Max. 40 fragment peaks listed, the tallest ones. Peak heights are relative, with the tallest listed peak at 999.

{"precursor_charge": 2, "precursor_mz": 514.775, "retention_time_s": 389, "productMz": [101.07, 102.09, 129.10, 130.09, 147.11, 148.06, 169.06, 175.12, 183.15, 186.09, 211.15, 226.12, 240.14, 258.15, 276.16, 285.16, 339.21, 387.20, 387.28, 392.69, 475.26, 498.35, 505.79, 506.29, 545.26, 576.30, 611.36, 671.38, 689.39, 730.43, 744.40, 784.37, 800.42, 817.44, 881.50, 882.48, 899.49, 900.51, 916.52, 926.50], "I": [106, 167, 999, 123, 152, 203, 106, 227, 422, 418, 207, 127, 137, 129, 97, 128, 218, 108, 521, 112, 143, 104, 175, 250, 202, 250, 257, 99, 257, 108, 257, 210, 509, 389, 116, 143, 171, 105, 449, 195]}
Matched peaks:
ion	m/z
y1 +E	148.06
y6	545.26
y8 +AK	744.40
b2 +AN	186.09
b3 +V	285.16
b10	881.50
b2-NH3	169.06
Candidates, best first: {"ANVAKPAAGTE": "90%"}
PTMs: none
Molecular formula: C43H73N13O16
Intensity explained: 16%
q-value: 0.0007
Protein: Alpha-acetolactate decarboxylase (C3Y92_14285, A0A4P6HRN4)
Protein positions: 259-269
Observed mass: 1027.535 Da
Order taken from the database: A1-N2, A4-K5, P6-T10

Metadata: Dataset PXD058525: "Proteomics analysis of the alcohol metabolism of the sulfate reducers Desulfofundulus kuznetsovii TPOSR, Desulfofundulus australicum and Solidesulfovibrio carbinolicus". Mid-exponential cells pelleted, sonicated, reduced (DTT), urea-denatured, acrylamide-alkylated, protein aggregation capture on magnetic beads, on-bead trypsin digestion, C8 cleanup; label-free nLC-MS/MS on Orbitrap Exploris 480. Experimental condition: material: cells; genotype: wild type; treatment: electron donor: ethanol; dose: 20 mM; medium: sulfate basal medium with cobalt and vitamin B12; time: mid-exponential phase. Peptides were generated by digestion with trypsin. The measurements used Orbitrap Exploris 480 as the mass spectrometer and HCD for fragmentation.